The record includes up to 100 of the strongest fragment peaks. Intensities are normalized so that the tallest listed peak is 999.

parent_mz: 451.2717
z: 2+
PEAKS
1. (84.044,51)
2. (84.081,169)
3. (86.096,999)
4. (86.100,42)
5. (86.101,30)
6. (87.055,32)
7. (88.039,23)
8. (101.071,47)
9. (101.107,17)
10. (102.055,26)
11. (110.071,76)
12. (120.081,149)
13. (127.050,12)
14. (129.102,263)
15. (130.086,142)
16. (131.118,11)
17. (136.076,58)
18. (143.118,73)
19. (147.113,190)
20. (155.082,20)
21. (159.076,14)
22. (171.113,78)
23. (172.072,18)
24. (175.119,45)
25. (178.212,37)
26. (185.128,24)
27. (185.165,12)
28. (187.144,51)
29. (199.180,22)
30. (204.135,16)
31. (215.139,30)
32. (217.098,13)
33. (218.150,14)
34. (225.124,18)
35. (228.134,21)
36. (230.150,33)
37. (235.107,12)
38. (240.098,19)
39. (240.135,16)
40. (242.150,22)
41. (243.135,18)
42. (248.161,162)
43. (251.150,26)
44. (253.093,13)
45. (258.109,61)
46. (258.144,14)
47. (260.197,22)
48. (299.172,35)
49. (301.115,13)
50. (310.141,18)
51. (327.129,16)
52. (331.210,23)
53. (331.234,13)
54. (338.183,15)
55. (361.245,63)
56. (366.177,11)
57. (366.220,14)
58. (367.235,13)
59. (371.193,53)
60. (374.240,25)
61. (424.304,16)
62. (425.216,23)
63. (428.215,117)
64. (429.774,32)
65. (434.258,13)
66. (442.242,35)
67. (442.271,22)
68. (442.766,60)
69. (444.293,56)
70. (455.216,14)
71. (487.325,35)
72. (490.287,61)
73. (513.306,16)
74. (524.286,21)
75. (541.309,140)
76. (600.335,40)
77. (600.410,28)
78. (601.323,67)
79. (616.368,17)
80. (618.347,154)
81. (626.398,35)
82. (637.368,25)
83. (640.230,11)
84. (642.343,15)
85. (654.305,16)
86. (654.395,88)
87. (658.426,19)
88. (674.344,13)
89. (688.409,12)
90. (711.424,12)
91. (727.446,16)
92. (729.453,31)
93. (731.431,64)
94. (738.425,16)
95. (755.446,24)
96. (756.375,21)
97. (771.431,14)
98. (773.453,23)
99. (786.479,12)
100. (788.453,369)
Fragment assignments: 147.113 (y1); 248.161 (y2); 490.287 (y4); 618.347 (y6); 731.431 (y7); 366.220 (y7^2); 171.113 (b1); 129.102 (y1-H2O); 130.086 (y1-NH3); 230.150 (y2-H2O); 600.335 (y6-H2O); 601.323 (y6-NH3); 143.118 (a1); 442.271 (precursor-H2O^2); 185.128 (int. IA); 215.139 (int. LE-CO); 225.124 (int. LE-H2O); 242.150 (int. IAG); 243.135 (int. LE); 371.193 (int. AGLE); 84.044 (immonium E-H2O); 84.081 (immonium K-NH3); 86.096 (immonium L/I); 101.107 (immonium K); 102.055 (immonium E)
Proposed sequence: [Acetyl]-KIAGLETK, probability 95%
Modifications: acetylation on the N-terminus | Explained intensity: 52% | Backbone bonds with an ion: 5 of 7 | Observed mass: 900.529 Da

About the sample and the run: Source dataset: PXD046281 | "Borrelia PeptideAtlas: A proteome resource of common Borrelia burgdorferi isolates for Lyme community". Taxon: Borreliella burgdorferi. Sample details: run type: fraction series; strain: B31-5A4; extract: total proteome, high pH reversed-phase fractionation; fraction: fraction 1.